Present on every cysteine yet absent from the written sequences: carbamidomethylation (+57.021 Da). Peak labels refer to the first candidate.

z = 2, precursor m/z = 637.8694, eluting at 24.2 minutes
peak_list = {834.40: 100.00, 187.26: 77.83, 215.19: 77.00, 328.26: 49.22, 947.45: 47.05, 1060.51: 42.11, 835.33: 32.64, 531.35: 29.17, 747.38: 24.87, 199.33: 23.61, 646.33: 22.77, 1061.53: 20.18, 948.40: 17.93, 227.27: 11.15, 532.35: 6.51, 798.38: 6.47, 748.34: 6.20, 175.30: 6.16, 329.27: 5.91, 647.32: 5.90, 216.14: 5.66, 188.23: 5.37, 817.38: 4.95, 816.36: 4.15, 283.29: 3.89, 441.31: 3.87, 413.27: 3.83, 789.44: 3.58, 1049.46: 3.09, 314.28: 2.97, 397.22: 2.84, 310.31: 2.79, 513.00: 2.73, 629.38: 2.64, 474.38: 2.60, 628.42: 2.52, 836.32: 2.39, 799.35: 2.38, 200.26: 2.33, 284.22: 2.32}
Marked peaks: 175.30 -> y1 +R, 531.35 -> y5, 646.33 -> y6 +N[Deamidated], 747.38 -> y7 +T, 834.40 -> y8 +S, 947.45 -> y9 +I, 1060.51 -> y10 +L, 215.19 -> b2 +TI, 328.26 -> b3 +L, 441.31 -> b4 +I, 628.42 -> y6-H2O, 816.36 -> y8-H2O, 817.38 -> y8-NH3, 310.31 -> b3-H2O, 187.26 -> a2, 413.27 -> a4, 532.35 -> y5 isotope, 647.32 -> y6 isotope, 748.34 -> y7 isotope, 835.33 -> y8 isotope, 948.40 -> y9 isotope, 1061.53 -> y10 isotope
Call: TILISTN[Deamidated]GSVIR
Estimated probability: 0.95
Modifications: deamidation on N7; Elemental formula: C55H99N15O19; Monoisotopic mass: 1273.7242 Da; Explained intensity: 86%; Protein: WD repeat-containing protein 82 (Wdr82, Q9VLN1); Organism: Drosophila melanogaster; Stretches of unproven order: T1-I2, G8-I11

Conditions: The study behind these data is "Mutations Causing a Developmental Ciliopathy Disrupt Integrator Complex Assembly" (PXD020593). Organisms in this study: Drosophila melanogaster and Homo sapiens. Sample details: strain: S2. Digestion protease: trypsin. Acquisition was done on Orbitrap Fusion. The fragment scans are low resolution (about ±0.5 m/z).